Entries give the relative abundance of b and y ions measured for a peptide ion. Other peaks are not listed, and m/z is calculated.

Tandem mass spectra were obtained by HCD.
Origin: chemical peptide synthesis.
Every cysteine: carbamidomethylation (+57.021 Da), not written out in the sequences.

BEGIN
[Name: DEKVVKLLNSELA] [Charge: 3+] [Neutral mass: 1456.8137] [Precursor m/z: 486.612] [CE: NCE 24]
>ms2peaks
    203.139 6812 <y2>
    245.077 516 <b2>
    332.182 692 <y3>
    373.172 295 <b3>
    463.289 199 <b8^2+>
    472.240 878 <b4>
    520.311 473 <b9^2+>
    563.827 854 <b10^2+>
    571.309 3025 <b5>
    628.348 10000 <b11^2+>
    684.890 4478 <b12^2+>
    699.404 258 <b6>
    812.488 368 <b7>
    925.572 272 <b8>
    1255.689 165 <b11>
END

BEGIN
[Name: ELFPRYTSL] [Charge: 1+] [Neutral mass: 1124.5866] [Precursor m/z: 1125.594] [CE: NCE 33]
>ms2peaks
    243.134 1604 <b2>
    390.202 873 <b3>
    643.356 3010 <b5>
    736.399 5181 <y6>
    806.420 1064 <b6>
    883.467 2617 <y7>
    907.467 1345 <b7>
    994.499 3481 <b8>
    996.551 10000 <y8>
END

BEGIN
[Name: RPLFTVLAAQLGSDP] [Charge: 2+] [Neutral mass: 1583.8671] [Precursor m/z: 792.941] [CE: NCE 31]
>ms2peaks
    116.071 6558 <y1>
    231.098 3699 <y2>
    318.130 279 <y3>
    367.245 243 <b3>
    375.151 616 <y4>
    414.261 3162 <b7^2+>
    449.779 7148 <b8^2+>
    485.298 3577 <b9^2+>
    488.235 1031 <y5>
    514.314 522 <b4>
    549.327 1956 <b10^2+>
    605.869 1194 <b11^2+>
    615.361 547 <b5>
    616.294 273 <y6>
    714.430 3018 <b6>
    827.514 4614 <b7>
    898.551 5747 <b8>
    969.588 5439 <b9>
    1097.647 10000 <b10>
    1210.731 2703 <b11>
    1267.752 1692 <b12>
    1354.784 1685 <b13>
    1469.811 4165 <b14>
END

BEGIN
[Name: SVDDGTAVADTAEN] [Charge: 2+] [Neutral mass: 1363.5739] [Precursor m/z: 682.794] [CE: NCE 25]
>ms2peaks
    133.061 10000 <y1>
    187.108 1857 <b2>
    262.103 3967 <y2>
    302.135 1492 <b3>
    333.140 1522 <y3>
    417.162 2588 <b4>
    434.188 1709 <y4>
    549.215 1718 <y5>
    575.231 872 <b6>
    620.252 8628 <y6>
    646.268 2339 <b7>
    719.321 2551 <y7>
    745.336 3103 <b8>
    790.358 901 <y8>
    816.373 1046 <b9>
    931.400 1216 <b10>
    1032.448 1082 <b11>
    1103.485 980 <b12>
    1232.528 1437 <b13>
END